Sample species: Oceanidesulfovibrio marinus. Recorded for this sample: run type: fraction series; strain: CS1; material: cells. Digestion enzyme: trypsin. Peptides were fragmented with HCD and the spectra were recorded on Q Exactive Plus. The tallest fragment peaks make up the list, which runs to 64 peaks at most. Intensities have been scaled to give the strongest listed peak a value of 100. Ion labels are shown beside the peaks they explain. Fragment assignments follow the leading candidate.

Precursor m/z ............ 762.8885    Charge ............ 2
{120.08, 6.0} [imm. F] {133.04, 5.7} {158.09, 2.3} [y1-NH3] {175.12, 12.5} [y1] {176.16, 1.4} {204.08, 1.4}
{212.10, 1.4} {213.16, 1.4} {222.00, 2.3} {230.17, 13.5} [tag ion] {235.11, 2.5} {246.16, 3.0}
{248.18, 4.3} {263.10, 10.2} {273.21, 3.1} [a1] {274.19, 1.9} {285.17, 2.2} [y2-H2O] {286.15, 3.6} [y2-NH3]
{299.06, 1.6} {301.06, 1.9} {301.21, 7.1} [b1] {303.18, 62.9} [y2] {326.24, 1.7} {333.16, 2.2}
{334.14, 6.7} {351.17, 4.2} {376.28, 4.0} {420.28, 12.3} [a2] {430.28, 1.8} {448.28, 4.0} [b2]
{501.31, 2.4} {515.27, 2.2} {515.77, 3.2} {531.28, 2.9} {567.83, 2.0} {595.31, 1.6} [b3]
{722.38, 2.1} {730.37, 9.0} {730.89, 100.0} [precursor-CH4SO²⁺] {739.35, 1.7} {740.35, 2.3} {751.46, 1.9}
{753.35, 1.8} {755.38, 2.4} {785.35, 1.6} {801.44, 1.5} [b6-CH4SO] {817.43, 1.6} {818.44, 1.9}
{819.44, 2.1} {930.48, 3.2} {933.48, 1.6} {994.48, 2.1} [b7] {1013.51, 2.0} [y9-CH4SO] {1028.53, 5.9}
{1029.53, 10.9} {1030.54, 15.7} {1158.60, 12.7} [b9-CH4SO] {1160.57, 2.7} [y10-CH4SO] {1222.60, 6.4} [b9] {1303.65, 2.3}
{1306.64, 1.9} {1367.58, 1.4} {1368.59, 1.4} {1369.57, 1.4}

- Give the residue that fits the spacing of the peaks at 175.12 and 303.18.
  The step is 128.06; glutamine (Q) has residue mass 128.06 and matches it.

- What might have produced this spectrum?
  [TMT6plex]-AFM[Oxidation]AQAELDQR, secure

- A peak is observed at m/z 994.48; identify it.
  What appears at m/z 994.48 is b7, namely the first 7 residues (AFMAQAE), charge 1+.

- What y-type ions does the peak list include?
  y1 and y2.